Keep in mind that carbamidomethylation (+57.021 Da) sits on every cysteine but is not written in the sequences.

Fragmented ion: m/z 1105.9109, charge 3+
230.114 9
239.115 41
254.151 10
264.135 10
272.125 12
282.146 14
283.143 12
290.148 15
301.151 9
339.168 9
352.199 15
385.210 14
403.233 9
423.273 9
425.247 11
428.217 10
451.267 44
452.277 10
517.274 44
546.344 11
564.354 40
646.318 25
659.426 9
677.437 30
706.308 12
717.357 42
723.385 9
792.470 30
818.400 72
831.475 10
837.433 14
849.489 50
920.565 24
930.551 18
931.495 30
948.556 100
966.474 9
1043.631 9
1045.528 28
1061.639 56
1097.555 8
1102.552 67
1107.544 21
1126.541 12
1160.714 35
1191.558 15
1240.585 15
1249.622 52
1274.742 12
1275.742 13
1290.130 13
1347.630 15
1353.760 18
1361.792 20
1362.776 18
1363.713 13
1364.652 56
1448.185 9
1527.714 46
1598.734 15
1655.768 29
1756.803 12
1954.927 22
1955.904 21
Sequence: HTLVLIDGVIVNSPTTGAYDFGNLTAENIDR (fairly high)
Mods: none
Chemical formula: C146H231N39O49
Precursor error: +9.8 ppm
Intensity explained: 82%
Bond coverage: 27 of 30
Protein: Putative Vitamin B12 transporter BtuB (NITMOv2_1830, A0A0K2GBC1)
Precursor neutral mass: 3314.711 Da
Order not shown by the fragments: H1-T2, P14-T15, D30-R31
Identified fragments: 290.148: y2+, 403.233: y3+, 517.274: y4+, 646.318: y5+, 717.357: y6+, 818.400: y7+, 931.495: y8+, 1045.528: y9+, 1102.552: y10+, 1249.622: y11+, 1364.652: y12+, 1527.714: y13+, 1598.734: y14+, 1655.768: y15+, 1756.803: y16+, 1954.927: y18+, 239.115: b2+, 352.199: b3+, 451.267: b4+, 564.354: b5+, 677.437: b6+, 792.470: b7+, 849.489: b8+, 425.247: b8++, 948.556: b9+, 1061.639: b10+, 1160.714: b11+, 1274.742: b12+, 1361.792: b13+, 1347.630: y12-NH3+, 546.344: b5-H2O+, 659.426: b6-H2O+, 831.475: b8-H2O+, 930.551: b9-H2O+, 1043.631: b10-H2O+, 423.273: a4+, 920.565: a9+, 230.114: internal TGA, 272.125: internal DGV, 283.143: internal VNS-H2O, 301.151: internal VNS, 385.210: internal IDGV, 428.217: internal AENI, 1275.742: b12+ iso1

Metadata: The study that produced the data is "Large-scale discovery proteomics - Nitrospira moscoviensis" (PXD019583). Organism(s): Nitrospira moscoviensis. Recorded for this sample: strain: M-1; genome: NZ_CP011801.1; material: cells; medium: NOB mineral salts medium with nitrite; setting: membrane bioreactor, steady state; extract: membrane protein fraction (DDM solubilised). Digest: trypsin. Instrument for these spectra: Q Exactive.